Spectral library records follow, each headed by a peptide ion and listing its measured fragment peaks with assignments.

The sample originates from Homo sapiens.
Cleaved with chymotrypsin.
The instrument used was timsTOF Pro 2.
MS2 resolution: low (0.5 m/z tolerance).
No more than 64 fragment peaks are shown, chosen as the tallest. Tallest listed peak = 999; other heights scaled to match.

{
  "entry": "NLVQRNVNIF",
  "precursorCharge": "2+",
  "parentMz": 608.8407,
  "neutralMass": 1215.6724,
  "x": [200.2, 228.2, 279.2, 327.2, 328.2, 398.8, 404.3, 412.8, 455.8, 456.3, 461.3, 461.8, 469.8, 470.3, 470.8, 503.8, 504.3, 509.3, 509.8, 512.3, 512.8, 517.8, 526.3, 526.8, 597.4, 600.4, 611.4, 612.3, 613.3, 683.4, 691.4, 697.4, 711.4, 712.4, 725.4, 726.4, 762.4, 763.4, 796.5, 797.5, 824.5, 825.5, 826.5, 834.5, 835.5, 873.5, 874.5, 890.5, 891.5, 892.5, 910.5, 921.5, 938.5, 939.5, 940.5, 972.5, 973.5, 989.5, 990.5, 991.6, 1023.6, 1024.6, 1051.6, 1052.6],
  "y": [103, 109, 93, 194, 68, 74, 53, 119, 50, 103, 147, 63, 407, 105, 100, 72, 51, 53, 63, 96, 55, 53, 230, 195, 112, 111, 102, 363, 71, 47, 50, 48, 300, 205, 298, 137, 168, 76, 246, 110, 527, 323, 80, 132, 66, 172, 81, 473, 322, 57, 56, 133, 999, 607, 135, 115, 48, 535, 321, 65, 65, 54, 113, 73],
  "ion": ["a2+", "b2+", "y2+", "b3+", "", "", "", "b7++", "", "", "", "", "b8++", "", "", "", "", "", "", "", "", "", "b9++", "", "", "", "b5+", "", "", "", "", "a6+", "", "", "b6+", "b6+ M+1", "y6+", "y6+ M+1", "a7+", "", "b7+", "b7+ M+1", "", "", "", "y7-NH3+", "y7-NH3+ M+1", "y7+", "y7+ M+1", "", "a8+", "b8-NH3+", "b8+", "b8+ M+1", "", "y8-NH3+", "y8-NH3+ M+1", "y8+", "y8+ M+1", "", "a9+", "", "b9+", "b9+ M+1"]
}
Confidence in the match: 99%

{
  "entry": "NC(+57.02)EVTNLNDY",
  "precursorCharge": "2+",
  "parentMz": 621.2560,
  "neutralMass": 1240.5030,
  "x": [275.1, 288.7, 297.1, 311.2, 327.1, 343.2, 393.2, 394.2, 394.2, 404.2, 405.2, 412.2, 425.2, 426.2, 430.7, 443.3, 457.2, 461.2, 503.2, 507.2, 511.3, 529.3, 530.7, 532.7, 533.9, 541.3, 556.8, 558.3, 565.8, 566.8, 586.2, 587.2, 587.4, 590.3, 599.6, 600.3, 603.8, 604.3, 605.3, 612.8, 617.8, 637.3, 657.3, 671.4, 700.3, 701.3, 702.3, 718.3, 719.3, 720.3, 722.3, 723.3, 739.3, 769.4, 786.4, 787.4, 814.3, 831.4, 832.4, 928.4, 929.4, 945.4, 1060.4, 1061.4],
  "y": [248, 91, 539, 96, 81, 140, 119, 110, 81, 668, 83, 119, 87, 87, 130, 79, 238, 204, 999, 101, 119, 83, 118, 89, 80, 122, 85, 328, 113, 103, 360, 97, 93, 93, 83, 84, 114, 562, 137, 85, 90, 83, 123, 90, 188, 149, 186, 427, 349, 108, 105, 157, 169, 80, 187, 83, 257, 827, 402, 149, 96, 132, 97, 98],
  "ion": ["b2+", "", "y2+", "", "", "", "y3-H2O+", "", "", "b3+", "b3+ M+1", "", "", "", "", "", "", "", "b4+", "y4-NH3+", "", "", "", "", "", "", "", "", "", "", "b5-H2O+", "", "", "", "", "", "", "b5+", "b5+ M+1", "", "", "", "", "", "b6-H2O+", "", "", "b6+", "", "", "y6-NH3+", "", "y6+", "", "", "", "b7-NH3+", "b7+", "b7+ M+1", "b8-NH3+", "b8-NH3+ M+1", "b8+", "b9+", ""]
}
Confidence in the match: 99%

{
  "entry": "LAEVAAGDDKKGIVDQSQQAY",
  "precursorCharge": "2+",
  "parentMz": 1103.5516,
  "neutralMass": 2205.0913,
  "x": [109.4, 357.2, 389.4, 428.3, 571.6, 596.3, 650.0, 673.3, 707.3, 724.3, 727.4, 728.4, 741.7, 790.6, 812.4, 817.3, 825.4, 839.4, 839.4, 842.4, 862.4, 863.4, 880.5, 888.6, 921.0, 928.4, 938.4, 938.5, 947.0, 956.6, 957.9, 974.7, 975.6, 977.5, 981.6, 986.6, 1001.0, 1012.0, 1013.0, 1013.5, 1059.5, 1066.1, 1083.0, 1094.5, 1095.5, 1095.6, 1096.0, 1096.5, 1105.6, 1105.6, 1106.0, 1106.3, 1106.3, 1106.7, 1107.6, 1108.5, 1155.6, 1181.6, 1198.6, 1249.6, 1368.7, 1482.7, 1513.7, 1545.6],
  "y": [80, 224, 80, 168, 80, 376, 80, 344, 400, 951, 752, 224, 320, 264, 224, 808, 743, 176, 504, 672, 472, 352, 527, 352, 440, 272, 304, 280, 184, 416, 456, 88, 240, 440, 336, 368, 999, 560, 376, 360, 648, 895, 96, 504, 320, 88, 792, 456, 192, 656, 384, 176, 296, 272, 240, 232, 600, 344, 280, 448, 184, 168, 88, 104],
  "ion": ["", "", "", "", "", "y5+", "", "", "", "y6+", "b8+", "b8+ M+1", "", "", "", "", "", "", "y7+", "b9+", "", "", "", "", "", "", "y8+", "", "y18++", "", "", "", "", "b19++", "", "", "", "y19++", "", "", "", "", "", "parent-H2O++", "", "", "", "", "", "", "", "", "", "", "", "y10+", "b12+", "", "", "", "", "b15+", "", ""]
}
Confidence in the match: 99%